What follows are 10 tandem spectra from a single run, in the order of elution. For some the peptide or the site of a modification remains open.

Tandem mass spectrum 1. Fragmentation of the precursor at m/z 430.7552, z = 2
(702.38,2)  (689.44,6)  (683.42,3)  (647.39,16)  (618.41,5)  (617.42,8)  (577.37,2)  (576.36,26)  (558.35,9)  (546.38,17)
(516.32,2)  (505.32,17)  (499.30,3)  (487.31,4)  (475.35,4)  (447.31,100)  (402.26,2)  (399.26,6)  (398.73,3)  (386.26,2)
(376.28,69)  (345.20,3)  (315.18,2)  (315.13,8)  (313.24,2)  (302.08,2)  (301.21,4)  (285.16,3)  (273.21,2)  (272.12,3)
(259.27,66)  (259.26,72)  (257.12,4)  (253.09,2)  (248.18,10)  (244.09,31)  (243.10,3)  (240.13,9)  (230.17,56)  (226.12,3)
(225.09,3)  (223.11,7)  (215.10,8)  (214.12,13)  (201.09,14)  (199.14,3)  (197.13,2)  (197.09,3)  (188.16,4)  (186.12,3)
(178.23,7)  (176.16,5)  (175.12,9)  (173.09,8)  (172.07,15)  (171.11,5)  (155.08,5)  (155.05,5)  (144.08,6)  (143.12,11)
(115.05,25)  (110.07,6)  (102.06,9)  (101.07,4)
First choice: none found

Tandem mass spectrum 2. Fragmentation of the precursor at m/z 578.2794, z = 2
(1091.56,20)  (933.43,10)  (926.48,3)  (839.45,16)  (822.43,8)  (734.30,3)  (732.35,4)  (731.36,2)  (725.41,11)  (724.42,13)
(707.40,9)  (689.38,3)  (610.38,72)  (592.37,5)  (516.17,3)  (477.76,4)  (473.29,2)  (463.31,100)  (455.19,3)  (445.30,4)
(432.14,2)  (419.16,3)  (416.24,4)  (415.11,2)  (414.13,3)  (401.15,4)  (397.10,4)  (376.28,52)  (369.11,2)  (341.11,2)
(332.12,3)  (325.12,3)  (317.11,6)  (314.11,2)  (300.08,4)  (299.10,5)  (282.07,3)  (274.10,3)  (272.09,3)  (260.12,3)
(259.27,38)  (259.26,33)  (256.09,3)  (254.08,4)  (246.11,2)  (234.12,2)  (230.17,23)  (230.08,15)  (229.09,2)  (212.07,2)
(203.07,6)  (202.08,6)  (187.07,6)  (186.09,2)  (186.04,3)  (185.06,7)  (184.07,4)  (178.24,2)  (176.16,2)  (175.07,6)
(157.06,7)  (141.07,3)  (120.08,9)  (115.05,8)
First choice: no peptide assigned

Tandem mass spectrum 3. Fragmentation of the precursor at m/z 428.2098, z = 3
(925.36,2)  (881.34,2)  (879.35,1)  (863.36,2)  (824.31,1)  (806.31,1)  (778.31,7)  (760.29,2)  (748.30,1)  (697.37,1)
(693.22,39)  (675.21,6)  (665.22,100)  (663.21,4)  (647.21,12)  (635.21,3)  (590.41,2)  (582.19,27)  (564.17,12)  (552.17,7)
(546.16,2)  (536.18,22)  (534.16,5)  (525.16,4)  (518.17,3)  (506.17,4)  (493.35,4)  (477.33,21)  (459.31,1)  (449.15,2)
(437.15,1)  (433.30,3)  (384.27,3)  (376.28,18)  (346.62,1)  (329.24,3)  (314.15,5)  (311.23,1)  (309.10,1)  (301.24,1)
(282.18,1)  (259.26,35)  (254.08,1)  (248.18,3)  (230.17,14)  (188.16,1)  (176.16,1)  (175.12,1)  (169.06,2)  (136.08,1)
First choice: unknown

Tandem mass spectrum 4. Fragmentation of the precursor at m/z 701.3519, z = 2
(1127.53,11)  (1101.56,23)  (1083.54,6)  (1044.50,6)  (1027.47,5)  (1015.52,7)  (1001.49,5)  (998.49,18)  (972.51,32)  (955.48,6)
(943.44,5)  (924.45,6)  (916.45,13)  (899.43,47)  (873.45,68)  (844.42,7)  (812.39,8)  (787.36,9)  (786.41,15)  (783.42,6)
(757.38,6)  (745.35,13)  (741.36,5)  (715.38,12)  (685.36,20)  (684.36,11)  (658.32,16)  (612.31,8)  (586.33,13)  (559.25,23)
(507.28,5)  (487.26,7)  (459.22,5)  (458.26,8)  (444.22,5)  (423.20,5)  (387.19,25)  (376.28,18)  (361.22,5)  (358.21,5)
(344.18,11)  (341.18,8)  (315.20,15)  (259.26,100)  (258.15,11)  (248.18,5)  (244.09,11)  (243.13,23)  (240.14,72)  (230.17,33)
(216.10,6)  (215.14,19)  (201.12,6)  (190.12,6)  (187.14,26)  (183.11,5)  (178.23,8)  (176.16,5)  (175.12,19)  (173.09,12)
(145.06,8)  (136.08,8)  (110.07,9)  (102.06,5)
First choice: no confident match

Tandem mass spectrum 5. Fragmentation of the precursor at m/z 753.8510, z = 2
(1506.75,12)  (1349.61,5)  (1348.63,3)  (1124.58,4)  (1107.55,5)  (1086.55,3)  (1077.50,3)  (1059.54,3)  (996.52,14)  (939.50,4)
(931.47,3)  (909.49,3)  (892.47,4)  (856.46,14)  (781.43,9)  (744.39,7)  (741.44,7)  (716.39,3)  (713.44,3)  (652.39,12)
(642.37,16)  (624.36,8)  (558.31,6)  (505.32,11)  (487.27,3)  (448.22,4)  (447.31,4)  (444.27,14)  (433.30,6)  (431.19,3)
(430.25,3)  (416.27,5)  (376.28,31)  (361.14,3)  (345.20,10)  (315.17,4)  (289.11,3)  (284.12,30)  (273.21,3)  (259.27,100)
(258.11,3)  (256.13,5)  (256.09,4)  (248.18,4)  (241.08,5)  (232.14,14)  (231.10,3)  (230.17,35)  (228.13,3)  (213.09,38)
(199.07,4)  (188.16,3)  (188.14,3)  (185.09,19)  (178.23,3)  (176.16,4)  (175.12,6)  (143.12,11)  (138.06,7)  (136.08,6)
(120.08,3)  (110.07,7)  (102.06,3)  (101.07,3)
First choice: [TMT6plex]-DVPTVDTEEEGS
How sure: strong, 85%
Competing matches: something else - very weak, 15%
Fragment ions: 102.06 = Imm-E | 230.17 = cleaved tag | 345.20 = b1 | 416.27 = a2 | 444.27 = b2 | 624.36 = b4-H2O | 642.37 = b4 | 713.44 = a5 | 741.44 = b5 | 856.46 = b6 | 939.50 = b7-H2O | 1086.55 = b8

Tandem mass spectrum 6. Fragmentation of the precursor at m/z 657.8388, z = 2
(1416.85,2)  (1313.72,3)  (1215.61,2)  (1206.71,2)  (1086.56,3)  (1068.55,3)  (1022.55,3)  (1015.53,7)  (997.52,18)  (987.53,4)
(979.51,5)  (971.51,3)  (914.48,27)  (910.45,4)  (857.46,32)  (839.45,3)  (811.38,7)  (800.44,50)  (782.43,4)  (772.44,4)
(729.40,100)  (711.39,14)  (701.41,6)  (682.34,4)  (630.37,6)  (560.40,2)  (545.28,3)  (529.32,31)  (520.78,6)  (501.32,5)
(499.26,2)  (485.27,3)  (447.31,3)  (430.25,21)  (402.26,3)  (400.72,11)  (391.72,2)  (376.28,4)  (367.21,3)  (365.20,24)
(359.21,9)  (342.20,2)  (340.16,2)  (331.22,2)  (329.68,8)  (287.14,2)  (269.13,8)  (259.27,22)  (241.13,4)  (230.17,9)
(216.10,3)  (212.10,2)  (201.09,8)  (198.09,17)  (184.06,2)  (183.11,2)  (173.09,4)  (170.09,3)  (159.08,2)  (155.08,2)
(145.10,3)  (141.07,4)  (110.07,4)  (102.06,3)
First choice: no peptide assigned

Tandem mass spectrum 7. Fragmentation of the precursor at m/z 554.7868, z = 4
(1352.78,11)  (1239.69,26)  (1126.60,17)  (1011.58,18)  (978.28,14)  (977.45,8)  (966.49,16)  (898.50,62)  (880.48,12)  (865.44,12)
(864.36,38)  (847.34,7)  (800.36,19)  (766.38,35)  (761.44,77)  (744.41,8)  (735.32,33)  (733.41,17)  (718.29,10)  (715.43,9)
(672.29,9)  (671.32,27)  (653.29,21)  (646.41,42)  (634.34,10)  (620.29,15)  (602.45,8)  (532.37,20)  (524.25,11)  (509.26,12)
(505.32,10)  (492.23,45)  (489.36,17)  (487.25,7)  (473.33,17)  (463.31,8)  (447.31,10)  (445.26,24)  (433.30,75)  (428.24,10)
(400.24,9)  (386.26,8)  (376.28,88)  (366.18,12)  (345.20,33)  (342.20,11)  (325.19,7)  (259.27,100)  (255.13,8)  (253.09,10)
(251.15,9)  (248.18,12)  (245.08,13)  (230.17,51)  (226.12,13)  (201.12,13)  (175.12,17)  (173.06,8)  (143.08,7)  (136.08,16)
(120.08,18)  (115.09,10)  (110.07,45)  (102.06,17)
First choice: [TMT6plex]-DM[Oxidation]QDELLDLHDNVGK[TMT6plex]
How sure: very strong, 99%
Fragment ions: 102.06 = Imm-E | 110.07 = Imm-H | 230.17 = cleaved tag | 245.08 = int DE | 251.15 = int LH | 253.09 = int HD | 342.20 = int LLD | 345.20 = b1 | 366.18 = int DLH | 376.28 = y1 | 428.24 = b2-CH4SO | 433.30 = y2 | 492.23 = b2 | 532.37 = y3 | 620.29 = b3 | 646.41 = y4 | 671.32 = b4-CH4SO | 718.29 = b4-NH3 | 735.32 = b4 | 744.41 = y5-NH3 | 761.44 = y5 | 800.36 = b5-CH4SO | 847.34 = b5-NH3 | 864.36 = b5 | 898.50 = y6 | 977.45 = b6 | 1011.58 = y7 | 1126.60 = y8 | 1239.69 = y9 | 1352.78 = y10

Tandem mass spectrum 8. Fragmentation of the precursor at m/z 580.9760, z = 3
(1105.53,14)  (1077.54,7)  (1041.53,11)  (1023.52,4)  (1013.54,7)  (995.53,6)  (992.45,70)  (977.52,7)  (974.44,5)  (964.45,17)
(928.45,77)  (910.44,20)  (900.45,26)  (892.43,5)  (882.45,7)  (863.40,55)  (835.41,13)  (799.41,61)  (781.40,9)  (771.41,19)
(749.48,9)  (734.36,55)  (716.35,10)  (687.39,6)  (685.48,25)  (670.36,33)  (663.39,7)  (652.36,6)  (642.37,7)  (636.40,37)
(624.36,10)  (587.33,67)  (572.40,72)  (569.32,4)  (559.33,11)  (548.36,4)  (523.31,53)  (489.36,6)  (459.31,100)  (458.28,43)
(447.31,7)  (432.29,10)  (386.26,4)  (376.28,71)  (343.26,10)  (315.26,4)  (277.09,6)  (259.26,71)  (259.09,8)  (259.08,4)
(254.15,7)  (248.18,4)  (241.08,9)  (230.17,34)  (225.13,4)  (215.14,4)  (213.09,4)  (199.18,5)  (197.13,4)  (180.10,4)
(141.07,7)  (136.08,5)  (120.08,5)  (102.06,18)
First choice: [TMT6plex]-LDEM[Oxidation]EELLM[Oxidation]K[TMT6plex]
How sure: very strong, 99%
Fragment ions: 102.06 = Imm-E | 230.17 = cleaved tag | 315.26 = a1 | 343.26 = b1 | 376.28 = y1 | 458.28 = b2 | 459.31 = y2-CH4SO | 523.31 = y2 | 559.33 = a3 | 569.32 = b3-H2O | 572.40 = y3-CH4SO | 587.33 = b3 | 636.40 = y3 | 670.36 = b4-CH4SO | 685.48 = y4-CH4SO | 716.35 = b4-H2O | 734.36 = b4 | 749.48 = y4 | 799.41 = b5-CH4SO | 835.41 = a5 | 863.40 = b5 | 928.45 = b6-CH4SO | 964.45 = a6 | 974.44 = b6-H2O | 992.45 = b6 | 1041.53 = b7-CH4SO | 1077.54 = a7 | 1105.53 = b7

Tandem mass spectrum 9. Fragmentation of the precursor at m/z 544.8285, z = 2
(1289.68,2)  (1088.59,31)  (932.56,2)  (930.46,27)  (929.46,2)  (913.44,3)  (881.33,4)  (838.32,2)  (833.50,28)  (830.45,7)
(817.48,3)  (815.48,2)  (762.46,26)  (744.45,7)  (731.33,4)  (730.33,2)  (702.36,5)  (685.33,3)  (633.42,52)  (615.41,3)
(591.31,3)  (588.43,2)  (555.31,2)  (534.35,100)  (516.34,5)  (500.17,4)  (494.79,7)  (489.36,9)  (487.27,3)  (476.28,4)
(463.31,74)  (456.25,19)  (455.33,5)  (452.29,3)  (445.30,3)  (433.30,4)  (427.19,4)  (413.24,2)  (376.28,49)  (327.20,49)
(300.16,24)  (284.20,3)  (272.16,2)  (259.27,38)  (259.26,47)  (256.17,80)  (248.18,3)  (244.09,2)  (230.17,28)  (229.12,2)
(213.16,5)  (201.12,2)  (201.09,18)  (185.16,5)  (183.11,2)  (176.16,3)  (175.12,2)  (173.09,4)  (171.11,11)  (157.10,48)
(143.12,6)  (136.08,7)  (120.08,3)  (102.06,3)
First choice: unknown

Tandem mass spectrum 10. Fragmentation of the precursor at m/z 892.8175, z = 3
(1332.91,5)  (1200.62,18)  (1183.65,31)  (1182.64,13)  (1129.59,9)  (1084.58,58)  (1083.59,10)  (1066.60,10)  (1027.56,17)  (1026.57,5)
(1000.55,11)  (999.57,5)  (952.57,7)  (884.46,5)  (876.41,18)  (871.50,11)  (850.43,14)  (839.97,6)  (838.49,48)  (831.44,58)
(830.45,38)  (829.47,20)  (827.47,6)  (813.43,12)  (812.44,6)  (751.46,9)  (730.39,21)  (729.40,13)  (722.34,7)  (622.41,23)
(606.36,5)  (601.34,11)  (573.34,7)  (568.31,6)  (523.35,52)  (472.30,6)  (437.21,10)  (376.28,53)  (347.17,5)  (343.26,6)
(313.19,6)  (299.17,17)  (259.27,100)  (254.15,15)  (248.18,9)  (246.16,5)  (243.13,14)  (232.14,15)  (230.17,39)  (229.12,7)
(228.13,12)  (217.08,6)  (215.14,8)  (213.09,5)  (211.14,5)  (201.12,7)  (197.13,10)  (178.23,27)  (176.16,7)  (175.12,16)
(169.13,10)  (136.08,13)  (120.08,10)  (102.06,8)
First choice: [TMT6plex]-IEEQTPVGVLEADDLSEVFK[TMT6plex]
How sure: very strong, 99%
Fragment ions: 102.06 = Imm-E | 120.08 = Imm-F | 230.17 = cleaved tag | 254.15 = int PVG | 343.26 = b1 | 376.28 = y1 | 472.30 = b2 | 523.35 = y2 | 601.34 = b3 | 622.41 = y3 | 729.40 = b4 | 751.46 = y4 | 812.44 = b5-H2O | 813.43 = b5-NH3 | 830.45 = b5 | 838.49 = y5 | 1026.57 = b7 | 1066.60 = y7 | 1083.59 = b8

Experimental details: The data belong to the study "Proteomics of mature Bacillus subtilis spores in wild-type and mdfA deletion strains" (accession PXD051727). Taxon: Bacillus subtilis PY79. Spores lysed in 8 M urea, reduced with TCEP, alkylated with chloroacetamide, digested with LysC and trypsin, C18 desalted, TMT10plex labelled, high-pH reversed-phase fractionated into 8 fractions; nano-UPLC C18 with Orbitrap Fusion Lumos HCD data-dependent acquisition. Experimental condition: strain: PY79; material: mature spores; extract: high pH reversed-phase peptide fraction; fraction: 1. Digestion was done with trypsin.